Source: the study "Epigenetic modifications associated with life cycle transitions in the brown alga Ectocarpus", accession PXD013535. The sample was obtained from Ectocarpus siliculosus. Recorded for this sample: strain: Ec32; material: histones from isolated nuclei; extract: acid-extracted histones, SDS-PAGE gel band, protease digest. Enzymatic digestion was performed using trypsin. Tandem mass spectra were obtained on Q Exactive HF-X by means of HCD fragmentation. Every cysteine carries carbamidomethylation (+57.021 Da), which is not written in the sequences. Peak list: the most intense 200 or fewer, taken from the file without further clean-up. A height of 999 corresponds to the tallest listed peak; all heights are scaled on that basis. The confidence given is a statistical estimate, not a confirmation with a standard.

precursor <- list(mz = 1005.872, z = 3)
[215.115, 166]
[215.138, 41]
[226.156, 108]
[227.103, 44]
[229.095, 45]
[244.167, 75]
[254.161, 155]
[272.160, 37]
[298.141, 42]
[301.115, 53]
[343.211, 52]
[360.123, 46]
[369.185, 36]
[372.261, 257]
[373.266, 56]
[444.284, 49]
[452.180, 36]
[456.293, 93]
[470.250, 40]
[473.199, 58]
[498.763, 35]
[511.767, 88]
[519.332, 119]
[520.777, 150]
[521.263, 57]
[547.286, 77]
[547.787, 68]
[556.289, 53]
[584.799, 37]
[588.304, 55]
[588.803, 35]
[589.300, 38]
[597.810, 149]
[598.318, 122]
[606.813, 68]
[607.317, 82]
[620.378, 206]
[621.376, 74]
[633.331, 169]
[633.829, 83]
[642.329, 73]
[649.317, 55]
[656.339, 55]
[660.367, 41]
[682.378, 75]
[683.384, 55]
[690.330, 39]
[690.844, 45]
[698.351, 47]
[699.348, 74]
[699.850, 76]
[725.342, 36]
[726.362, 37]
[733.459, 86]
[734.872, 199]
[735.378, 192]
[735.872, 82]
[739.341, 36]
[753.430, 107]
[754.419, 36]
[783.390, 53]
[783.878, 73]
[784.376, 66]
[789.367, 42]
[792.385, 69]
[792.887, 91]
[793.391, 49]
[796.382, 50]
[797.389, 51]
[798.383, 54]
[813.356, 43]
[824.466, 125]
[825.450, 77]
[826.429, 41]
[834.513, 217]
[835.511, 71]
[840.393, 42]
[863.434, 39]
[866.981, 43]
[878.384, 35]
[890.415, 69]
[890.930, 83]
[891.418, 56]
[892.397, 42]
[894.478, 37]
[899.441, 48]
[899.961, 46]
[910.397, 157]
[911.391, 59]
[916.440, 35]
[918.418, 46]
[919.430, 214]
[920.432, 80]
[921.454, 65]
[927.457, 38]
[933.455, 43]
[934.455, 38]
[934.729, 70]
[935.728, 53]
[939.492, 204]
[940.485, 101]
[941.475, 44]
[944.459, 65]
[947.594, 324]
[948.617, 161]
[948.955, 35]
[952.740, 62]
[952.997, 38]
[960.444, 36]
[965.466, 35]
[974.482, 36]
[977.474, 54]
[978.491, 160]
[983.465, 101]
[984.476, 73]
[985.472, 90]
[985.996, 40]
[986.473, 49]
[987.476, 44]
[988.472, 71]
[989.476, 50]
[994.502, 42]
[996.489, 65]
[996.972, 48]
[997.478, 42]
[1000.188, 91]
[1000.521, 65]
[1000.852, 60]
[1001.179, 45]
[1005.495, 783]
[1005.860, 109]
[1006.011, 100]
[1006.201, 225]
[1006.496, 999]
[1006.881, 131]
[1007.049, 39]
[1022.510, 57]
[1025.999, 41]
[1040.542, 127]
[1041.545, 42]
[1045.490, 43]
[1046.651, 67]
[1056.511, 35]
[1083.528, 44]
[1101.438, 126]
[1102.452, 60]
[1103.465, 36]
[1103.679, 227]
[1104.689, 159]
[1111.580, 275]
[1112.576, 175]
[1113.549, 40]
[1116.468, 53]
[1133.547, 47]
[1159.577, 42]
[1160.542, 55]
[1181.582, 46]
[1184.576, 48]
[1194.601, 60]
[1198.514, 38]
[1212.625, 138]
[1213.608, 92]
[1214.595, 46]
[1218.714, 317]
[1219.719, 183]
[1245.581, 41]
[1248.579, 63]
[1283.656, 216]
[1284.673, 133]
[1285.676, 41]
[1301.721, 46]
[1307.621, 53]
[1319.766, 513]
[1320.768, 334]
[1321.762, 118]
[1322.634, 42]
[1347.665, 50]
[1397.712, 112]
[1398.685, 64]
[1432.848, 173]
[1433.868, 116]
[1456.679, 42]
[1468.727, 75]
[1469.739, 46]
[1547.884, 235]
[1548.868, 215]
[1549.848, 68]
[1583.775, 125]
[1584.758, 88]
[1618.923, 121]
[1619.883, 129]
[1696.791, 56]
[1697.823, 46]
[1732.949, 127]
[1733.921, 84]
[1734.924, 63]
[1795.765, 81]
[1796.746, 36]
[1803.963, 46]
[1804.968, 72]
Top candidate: SVRLPEAADTATANADLTDGVLTITFPKK, near certain, 98%
Calculated monoisotopic mass: 3014.5924 Da; Share of listed intensity explained: 50%; Cleavages seen: 23 of 28; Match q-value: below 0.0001; Protein: Small heat shock protein heat shock protein 20 (HSP20, D7FUU6); Protein positions: 137-165; Neutral mass: 3014.594 Da; Residues whose order the peaks leave open: S1-R3, P5-E6, P27-K29
Peak assignments:
m/z 1319.77: y12
m/z 1320.77: y12 isotope
m/z 947.59: y8
m/z 1218.71: y11
m/z 1111.58: b11
m/z 372.26: y3
m/z 1547.88: y14
m/z 1103.68: y10
m/z 834.51: y7
m/z 1283.66: b13
m/z 620.38: y5
m/z 939.49: b9
m/z 734.87: b15++
m/z 735.38: b15++ isotope
m/z 1219.72: y11 isotope
m/z 1112.58: b11 isotope
m/z 1432.85: y13
m/z 633.33: b13-H2O++
m/z 1104.69: y10 isotope
m/z 520.78: b10++
m/z 597.81: b12-H2O++
m/z 1212.63: b12
m/z 1040.54: b10
m/z 1732.95: y16
m/z 824.47: b8
m/z 1583.78: b16
m/z 1618.92: y15
m/z 519.33: y4
m/z 1321.76: y12 2nd isotope
m/z 1397.71: b14
m/z 226.16: int(PK)
m/z 753.43: b7
m/z 456.29: b4
m/z 792.89: b16++ isotope
m/z 1000.19: p-NH3+++
m/z 985.47: b20++
m/z 511.77: b10-H2O++
m/z 733.46: y6
m/z 633.83: b13-H2O++ isotope
m/z 890.93: b18-NH3++
m/z 607.32: b12++ isotope
m/z 547.29: b11-H2O++
m/z 699.85: b14++ isotope
m/z 682.38: b6
m/z 1468.73: b15
m/z 699.35: b14++
m/z 621.38: y5 isotope
m/z 642.33: b13++
m/z 783.88: b16-NH3++
m/z 1804.97: y17 isotope
m/z 835.51: y7 isotope
m/z 792.39: b16++
m/z 606.81: b12++
m/z 547.79: b11-H2O++ isotope
m/z 1046.65: y9
m/z 784.38: b16-NH3++ isotope
m/z 1000.52: p-NH3+++ isotope
m/z 1194.60: b12-H2O
m/z 1000.85: p-NH3+++ 2nd isotope
m/z 1022.51: b10-H2O
m/z 373.27: y3 isotope
m/z 683.38: b6 isotope
m/z 556.29: b11++
m/z 301.12: int(NAD)
m/z 783.39: b16-H2O++
m/z 343.21: b3
m/z 793.39: b16++ 2nd isotope
m/z 899.44: b18++
m/z 1133.55: b23-NH3++
m/z 1469.74: b15 isotope
m/z 1803.96: y17
m/z 1001.18: p-NH3+++ 3rd isotope
m/z 690.84: b14-NH3++
m/z 227.10: int(PE)
m/z 866.98: y16++
m/z 298.14: int(PEA)
m/z 1041.55: b10 isotope
m/z 1026.00: b21-H2O++
m/z 215.14: int(LT)
m/z 470.25: b9++
m/z 726.36: b15-NH3++